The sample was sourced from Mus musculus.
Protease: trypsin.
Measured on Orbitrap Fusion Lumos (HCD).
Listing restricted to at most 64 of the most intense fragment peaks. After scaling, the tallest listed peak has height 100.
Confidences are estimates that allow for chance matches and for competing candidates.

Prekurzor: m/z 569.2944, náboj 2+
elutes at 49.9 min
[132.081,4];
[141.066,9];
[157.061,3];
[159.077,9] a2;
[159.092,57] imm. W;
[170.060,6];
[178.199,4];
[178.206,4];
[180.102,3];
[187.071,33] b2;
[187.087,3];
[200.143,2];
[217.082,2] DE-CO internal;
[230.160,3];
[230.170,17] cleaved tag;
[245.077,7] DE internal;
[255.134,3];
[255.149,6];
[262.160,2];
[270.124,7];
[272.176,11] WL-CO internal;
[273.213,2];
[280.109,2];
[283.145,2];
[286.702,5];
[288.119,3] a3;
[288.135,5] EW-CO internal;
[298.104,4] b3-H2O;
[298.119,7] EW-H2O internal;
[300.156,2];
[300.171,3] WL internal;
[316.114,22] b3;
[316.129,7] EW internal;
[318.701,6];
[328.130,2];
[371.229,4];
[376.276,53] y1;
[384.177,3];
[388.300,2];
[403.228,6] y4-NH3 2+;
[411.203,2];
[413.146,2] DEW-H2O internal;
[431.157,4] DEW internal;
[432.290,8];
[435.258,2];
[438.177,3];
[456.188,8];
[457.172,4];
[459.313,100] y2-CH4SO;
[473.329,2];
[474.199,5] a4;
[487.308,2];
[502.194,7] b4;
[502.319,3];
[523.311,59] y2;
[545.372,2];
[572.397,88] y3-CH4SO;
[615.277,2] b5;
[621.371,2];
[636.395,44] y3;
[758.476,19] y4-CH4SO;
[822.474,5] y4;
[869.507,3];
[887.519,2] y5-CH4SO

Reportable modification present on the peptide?
Modified: yes (oxidation on M6 and a TMT 6/10/11-plex tag on K7).

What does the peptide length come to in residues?
Peptide length = 7 residues.

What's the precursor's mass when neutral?
It comes to 1136.574 Da, via (m/z − 1.00728) × 2.

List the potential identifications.
1. ADEWLM[+15.9949]K[+229.1629] | 0.99

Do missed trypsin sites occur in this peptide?
None.

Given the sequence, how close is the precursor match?
Theoretical m/z 569.2942; mass error +0.3 ppm.

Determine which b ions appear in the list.
b2, b3, b4 and b5.

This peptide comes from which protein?
Myosin-10 (Myh10, Q61879), residues 588 to 594 (shared; other genes: 1).